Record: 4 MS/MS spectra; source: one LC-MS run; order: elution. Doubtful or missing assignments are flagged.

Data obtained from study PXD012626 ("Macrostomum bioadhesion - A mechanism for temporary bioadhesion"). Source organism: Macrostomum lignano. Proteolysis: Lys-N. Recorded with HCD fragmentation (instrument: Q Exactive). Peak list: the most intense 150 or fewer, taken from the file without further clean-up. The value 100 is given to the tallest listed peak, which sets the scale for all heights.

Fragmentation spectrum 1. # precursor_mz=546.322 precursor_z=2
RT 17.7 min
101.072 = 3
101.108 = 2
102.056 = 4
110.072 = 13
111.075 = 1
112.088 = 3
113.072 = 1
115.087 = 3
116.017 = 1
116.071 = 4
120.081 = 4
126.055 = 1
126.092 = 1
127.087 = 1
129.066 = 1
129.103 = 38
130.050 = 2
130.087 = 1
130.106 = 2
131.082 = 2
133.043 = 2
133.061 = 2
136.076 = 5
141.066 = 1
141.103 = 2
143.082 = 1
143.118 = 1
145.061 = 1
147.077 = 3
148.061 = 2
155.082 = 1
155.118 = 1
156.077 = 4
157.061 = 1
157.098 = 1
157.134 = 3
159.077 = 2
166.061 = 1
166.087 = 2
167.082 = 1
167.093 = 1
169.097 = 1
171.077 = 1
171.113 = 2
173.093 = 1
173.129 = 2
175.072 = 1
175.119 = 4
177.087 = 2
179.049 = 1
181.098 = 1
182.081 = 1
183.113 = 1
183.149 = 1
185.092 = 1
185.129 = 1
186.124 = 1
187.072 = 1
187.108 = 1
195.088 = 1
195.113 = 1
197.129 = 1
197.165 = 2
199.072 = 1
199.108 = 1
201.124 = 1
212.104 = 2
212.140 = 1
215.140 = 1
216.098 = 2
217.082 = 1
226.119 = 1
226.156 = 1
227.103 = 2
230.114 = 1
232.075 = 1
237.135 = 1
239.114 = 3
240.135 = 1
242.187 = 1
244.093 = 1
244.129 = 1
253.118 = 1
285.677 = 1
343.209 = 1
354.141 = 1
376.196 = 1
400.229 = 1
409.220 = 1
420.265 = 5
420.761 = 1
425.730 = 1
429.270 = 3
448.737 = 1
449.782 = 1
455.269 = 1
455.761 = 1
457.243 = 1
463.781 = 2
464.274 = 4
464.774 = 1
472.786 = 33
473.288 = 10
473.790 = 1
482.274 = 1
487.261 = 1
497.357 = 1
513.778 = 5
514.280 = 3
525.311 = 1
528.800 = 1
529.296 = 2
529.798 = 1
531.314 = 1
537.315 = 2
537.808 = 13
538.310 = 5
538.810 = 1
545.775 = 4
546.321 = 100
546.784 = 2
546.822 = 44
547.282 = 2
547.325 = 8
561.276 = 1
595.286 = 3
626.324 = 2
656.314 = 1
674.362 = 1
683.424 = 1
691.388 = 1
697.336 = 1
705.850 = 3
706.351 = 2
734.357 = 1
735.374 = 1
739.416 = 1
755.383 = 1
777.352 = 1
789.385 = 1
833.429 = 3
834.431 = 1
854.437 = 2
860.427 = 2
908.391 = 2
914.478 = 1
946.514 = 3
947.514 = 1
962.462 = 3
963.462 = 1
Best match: KLVRGERSF
Conf.: fairly high
Elemental formula: C48H82N16O13
Calculated mass: 1090.6247 Da
Bond coverage: 7 of 8
Precursor neutral mass: 1090.629 Da
Assignments: a1 at 101.108, E immonium at 102.056, R-NH3 immonium at 112.088, F immonium at 120.081, y1 at 166.087, b2 at 242.187, y2 at 253.118, y6^2 at 376.196, y3 at 409.220, b7^2 at 420.265, y7^2 at 425.730, b8-NH3^2 at 455.269, b8^2 at 463.781, y8^2 at 482.274, b4 at 497.357, parent-H2O^2 at 537.315, parent-NH3^2 at 537.808, parent-NH3^2 13C at 538.310, parent-NH3^2 13C2 at 538.810, parent^2 at 546.321, parent^2 13C at 546.822, parent^2 13C2 at 547.325, y5 at 595.286, b6 at 683.424, y6-NH3 at 734.357, y7-NH3 at 833.429, y7-NH3 13C at 834.431, y8-NH3 at 946.514, y8-NH3 13C at 947.514

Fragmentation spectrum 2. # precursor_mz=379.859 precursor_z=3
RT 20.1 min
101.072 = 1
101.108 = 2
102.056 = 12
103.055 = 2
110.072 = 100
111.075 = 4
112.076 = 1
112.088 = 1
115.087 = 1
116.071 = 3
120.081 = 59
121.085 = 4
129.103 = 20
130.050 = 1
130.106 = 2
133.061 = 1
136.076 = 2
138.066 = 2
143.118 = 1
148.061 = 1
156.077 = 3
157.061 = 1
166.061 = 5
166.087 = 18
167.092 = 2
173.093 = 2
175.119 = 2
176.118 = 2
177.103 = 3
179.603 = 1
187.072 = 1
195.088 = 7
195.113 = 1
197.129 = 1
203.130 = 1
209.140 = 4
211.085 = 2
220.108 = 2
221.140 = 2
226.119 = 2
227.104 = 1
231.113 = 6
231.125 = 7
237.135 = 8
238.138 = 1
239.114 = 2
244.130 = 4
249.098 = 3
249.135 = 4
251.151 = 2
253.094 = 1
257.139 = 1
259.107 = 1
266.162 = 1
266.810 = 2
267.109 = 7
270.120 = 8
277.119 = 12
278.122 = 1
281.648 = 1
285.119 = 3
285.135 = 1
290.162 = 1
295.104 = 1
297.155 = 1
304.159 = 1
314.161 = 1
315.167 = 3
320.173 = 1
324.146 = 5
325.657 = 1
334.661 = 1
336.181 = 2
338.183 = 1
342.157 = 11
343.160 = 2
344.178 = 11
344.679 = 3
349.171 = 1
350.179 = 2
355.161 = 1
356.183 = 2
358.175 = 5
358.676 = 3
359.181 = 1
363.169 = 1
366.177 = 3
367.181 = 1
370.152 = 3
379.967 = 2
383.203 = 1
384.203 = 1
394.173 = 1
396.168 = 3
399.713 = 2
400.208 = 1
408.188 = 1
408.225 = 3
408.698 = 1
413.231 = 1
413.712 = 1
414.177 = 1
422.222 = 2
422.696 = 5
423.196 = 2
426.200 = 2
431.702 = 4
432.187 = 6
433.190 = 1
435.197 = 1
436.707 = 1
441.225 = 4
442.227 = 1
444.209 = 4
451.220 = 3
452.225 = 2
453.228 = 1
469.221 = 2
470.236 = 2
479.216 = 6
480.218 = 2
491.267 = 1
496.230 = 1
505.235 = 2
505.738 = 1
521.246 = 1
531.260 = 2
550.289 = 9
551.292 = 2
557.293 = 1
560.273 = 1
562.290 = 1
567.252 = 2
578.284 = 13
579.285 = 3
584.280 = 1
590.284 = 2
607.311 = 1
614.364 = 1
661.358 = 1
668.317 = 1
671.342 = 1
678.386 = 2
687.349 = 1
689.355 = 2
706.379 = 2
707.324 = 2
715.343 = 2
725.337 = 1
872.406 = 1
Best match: no confident match
Precursor neutral mass: 1136.555 Da

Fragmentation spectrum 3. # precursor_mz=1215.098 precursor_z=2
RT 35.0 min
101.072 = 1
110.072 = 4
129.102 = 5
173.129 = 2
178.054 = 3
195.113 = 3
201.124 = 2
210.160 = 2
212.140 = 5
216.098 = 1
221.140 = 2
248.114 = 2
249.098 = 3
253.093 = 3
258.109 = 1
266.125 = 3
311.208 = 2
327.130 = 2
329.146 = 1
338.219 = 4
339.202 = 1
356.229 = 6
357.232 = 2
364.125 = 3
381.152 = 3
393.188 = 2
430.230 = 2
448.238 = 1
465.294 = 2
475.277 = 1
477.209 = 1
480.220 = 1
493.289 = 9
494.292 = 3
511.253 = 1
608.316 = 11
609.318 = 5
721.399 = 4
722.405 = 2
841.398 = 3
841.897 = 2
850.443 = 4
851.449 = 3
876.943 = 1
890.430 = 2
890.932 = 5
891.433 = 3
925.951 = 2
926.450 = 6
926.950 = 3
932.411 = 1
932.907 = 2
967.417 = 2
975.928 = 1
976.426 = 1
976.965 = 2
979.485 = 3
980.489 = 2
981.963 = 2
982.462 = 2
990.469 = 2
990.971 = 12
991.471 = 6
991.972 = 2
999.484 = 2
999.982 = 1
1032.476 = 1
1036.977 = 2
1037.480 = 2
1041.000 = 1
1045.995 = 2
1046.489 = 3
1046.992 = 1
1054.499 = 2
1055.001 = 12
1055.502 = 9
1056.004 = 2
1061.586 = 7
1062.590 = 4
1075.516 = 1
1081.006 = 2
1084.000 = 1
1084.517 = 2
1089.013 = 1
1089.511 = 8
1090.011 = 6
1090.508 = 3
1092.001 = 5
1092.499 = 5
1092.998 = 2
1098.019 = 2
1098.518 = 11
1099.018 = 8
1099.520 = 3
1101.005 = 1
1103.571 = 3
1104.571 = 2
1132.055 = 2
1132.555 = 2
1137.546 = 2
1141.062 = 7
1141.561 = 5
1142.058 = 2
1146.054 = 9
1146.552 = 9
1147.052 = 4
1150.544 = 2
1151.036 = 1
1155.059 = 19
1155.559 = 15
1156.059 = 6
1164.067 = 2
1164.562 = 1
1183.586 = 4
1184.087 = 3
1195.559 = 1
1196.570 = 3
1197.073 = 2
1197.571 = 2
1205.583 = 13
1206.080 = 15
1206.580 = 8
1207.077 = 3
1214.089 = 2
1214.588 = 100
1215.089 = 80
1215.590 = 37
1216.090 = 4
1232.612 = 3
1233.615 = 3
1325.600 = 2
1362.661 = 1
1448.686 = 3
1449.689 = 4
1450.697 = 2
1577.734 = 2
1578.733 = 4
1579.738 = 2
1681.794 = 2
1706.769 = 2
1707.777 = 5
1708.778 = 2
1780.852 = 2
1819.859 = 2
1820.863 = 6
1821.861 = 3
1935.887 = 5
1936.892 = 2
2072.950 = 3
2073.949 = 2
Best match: KVQHDLEESEERAEVAEQSLT as its M+2 isotope
Conf.: fairly high
Elemental formula: C100H163N29O41
Calculated mass: 2426.1561 Da
Bond coverage: 13 of 20
Precursor neutral mass: 2428.181 Da (M+2 peak)
Assignments: Q immonium at 101.072, H immonium at 110.072, b2-H2O at 210.160, internal-AEQ at 329.146, b3-H2O at 338.219, b3-NH3 at 339.202, b3 at 356.229, b3 13C at 357.232, internal-QHD at 381.152, y4-H2O at 430.230, y4 at 448.238, a4 at 465.294, b4-H2O at 475.277, internal-VQHD at 480.220, b4 at 493.289, b4 13C at 494.292, b5 at 608.316, b5 13C at 609.318, b6 at 721.399, b6 13C at 722.405, b7 at 850.443, b7 13C at 851.449, b15^2 at 890.430, b15^2 13C at 890.932, b15^2 13C2 at 891.433, b16^2 at 925.951, b16^2 13C at 926.450, b16^2 13C2 at 926.950, b8 at 979.485, b8 13C at 980.489, b17-NH3^2 at 981.963, b17-NH3^2 13C at 982.462, b17^2 at 990.469, b17^2 13C at 990.971, b17^2 13C2 at 991.471, b17^2 13C3 at 991.972, b18-NH3^2 at 1045.995, b18-NH3^2 13C at 1046.489, b18-NH3^2 13C2 at 1046.992, b18^2 at 1054.499, b18^2 13C at 1055.001, b18^2 13C2 at 1055.502, b18^2 13C3 at 1056.004, b19-H2O^2 at 1089.013, b19-NH3^2 at 1089.511, b19-NH3^2 13C at 1090.011, b19-NH3^2 13C2 at 1090.508, y19-NH3^2 at 1092.001, y19-NH3^2 13C at 1092.499, y19-NH3^2 13C2 at 1092.998, b19^2 at 1098.019, b19^2 13C at 1098.518, b19^2 13C2 at 1099.018, b19^2 13C3 at 1099.520, y10 at 1103.571, y10 13C at 1104.571, b20-NH3^2 at 1146.054, b20-NH3^2 13C at 1146.552, b20-NH3^2 13C2 at 1147.052, b10 at 1195.559, b10 13C at 1196.570, b10 13C2 at 1197.571, parent-NH3^2 at 1205.583, parent-NH3^2 13C at 1206.080, parent-NH3^2 13C2 at 1206.580, parent-NH3^2 13C3 at 1207.077, parent^2 at 1214.089, parent^2 13C at 1214.588, parent^2 13C2 at 1215.089, parent^2 13C3 at 1215.590, y11 at 1232.612, y11 13C at 1233.615, y13 at 1448.686, y13 13C at 1449.689, y13 13C2 at 1450.697, y14 at 1577.734, y14 13C at 1578.733, y14 13C2 at 1579.738, y15 at 1706.769, y15 13C at 1707.777, y15 13C2 at 1708.778, y16 at 1819.859, y16 13C at 1820.863, y16 13C2 at 1821.861

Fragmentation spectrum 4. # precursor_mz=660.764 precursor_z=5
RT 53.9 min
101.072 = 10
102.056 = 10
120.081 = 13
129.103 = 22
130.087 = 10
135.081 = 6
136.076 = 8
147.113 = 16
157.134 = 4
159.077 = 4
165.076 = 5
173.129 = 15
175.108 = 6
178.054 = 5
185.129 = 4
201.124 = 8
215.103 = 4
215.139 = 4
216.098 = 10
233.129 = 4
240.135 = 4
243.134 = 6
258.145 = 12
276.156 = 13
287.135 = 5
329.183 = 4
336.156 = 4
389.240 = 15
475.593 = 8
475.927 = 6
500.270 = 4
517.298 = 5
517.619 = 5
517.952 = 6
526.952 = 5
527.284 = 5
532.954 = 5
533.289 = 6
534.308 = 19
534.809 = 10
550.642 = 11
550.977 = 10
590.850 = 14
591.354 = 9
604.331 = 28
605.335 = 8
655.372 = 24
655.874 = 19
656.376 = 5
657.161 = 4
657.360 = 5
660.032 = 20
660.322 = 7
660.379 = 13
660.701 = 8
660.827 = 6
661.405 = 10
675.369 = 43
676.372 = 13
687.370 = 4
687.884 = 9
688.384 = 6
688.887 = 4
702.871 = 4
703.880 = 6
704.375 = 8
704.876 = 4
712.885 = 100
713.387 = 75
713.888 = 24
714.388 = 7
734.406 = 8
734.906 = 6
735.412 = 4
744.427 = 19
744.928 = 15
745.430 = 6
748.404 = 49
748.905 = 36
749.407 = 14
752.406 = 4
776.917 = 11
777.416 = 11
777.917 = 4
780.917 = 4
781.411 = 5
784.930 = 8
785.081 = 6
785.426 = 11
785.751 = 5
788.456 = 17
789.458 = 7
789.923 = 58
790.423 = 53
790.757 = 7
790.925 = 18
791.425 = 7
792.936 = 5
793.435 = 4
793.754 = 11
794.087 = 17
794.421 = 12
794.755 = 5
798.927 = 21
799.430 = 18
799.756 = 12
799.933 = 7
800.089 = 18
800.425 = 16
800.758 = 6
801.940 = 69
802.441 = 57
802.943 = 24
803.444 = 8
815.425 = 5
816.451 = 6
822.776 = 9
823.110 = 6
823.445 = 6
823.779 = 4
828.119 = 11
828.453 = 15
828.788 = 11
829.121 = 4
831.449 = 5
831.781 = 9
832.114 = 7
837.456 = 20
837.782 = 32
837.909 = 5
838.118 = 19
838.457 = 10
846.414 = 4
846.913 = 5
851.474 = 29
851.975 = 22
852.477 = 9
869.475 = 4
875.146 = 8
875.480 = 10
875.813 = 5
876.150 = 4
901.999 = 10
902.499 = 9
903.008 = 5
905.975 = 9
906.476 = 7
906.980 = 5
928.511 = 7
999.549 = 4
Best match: KARNRLQAELEDATVDLERSTLLASQLEK as its M+2 isotope
Conf.: high
Elemental formula: C139H241N43O49
Calculated mass: 3296.7688 Da
Bond coverage: 16 of 28
Precursor neutral mass: 3298.784 Da (M+2 peak)
Assignments: Q immonium at 101.072, E immonium at 102.056, y1-H2O at 129.103, y1-NH3 at 130.087, y1 at 147.113, internal-LA-CO at 157.134, internal-AS at 159.077, internal-TV-CO at 173.129, internal-LA at 185.129, internal-TV at 201.124, internal-VD at 215.103, internal-TL at 215.139, internal-SQ at 216.098, internal-EL at 243.134, y2-H2O at 258.145, y2 at 276.156, internal-ASQ at 287.135, y6-H2O^2 at 329.183, y3 at 389.240, b12^3 at 475.593, b12^3 13C at 475.927, y4-NH3 at 500.270, y4 at 517.298, b14^3 at 532.954, b14^3 13C at 533.289, b9^2 at 534.308, b9^2 13C at 534.809, b10^2 at 590.850, b10^2 13C at 591.354, y5 at 604.331, y5 13C at 605.335, b11^2 at 655.372, b11^2 13C at 655.874, b11^2 13C2 at 656.376, y6-H2O at 657.360, y6 at 675.369, y6 13C at 676.372, y12^2 at 687.884, y12^2 13C at 688.384, y12^2 13C2 at 688.887, b12-H2O^2 at 703.880, b12-NH3^2 at 704.375, b12-NH3^2 13C at 704.876, b12^2 at 712.885, b12^2 13C at 713.387, b12^2 13C2 at 713.888, b12^2 13C3 at 714.388, y13^2 at 744.427, y13^2 13C at 744.928, y13^2 13C2 at 745.430, b13^2 at 748.404, b13^2 13C at 748.905, b13^2 13C2 at 749.407, y7 at 788.456, y7 13C at 789.458, b14-H2O^2 at 789.923, b14-H2O^2 13C at 790.423, b14-H2O^2 13C2 at 790.925, b14-H2O^2 13C3 at 791.425, y14-H2O^2 at 792.936, y14-H2O^2 13C at 793.435, b14^2 at 798.927, b14^2 13C at 799.430, b14^2 13C2 at 799.933, y14^2 at 801.940, y14^2 13C at 802.441, y14^2 13C2 at 802.943, y14^2 13C3 at 803.444, b22^3 at 837.456, y15^2 at 851.474, y15^2 13C at 851.975, y15^2 13C2 at 852.477, b23^3 at 875.146, b23^3 13C at 875.480, b23^3 13C2 at 875.813, b23^3 13C3 at 876.150, y16^2 at 901.999, y16^2 13C at 902.499, y16^2 13C2 at 903.008, b16^2 at 905.975, b16^2 13C at 906.476, b16^2 13C2 at 906.980, y17-H2O^2 at 928.511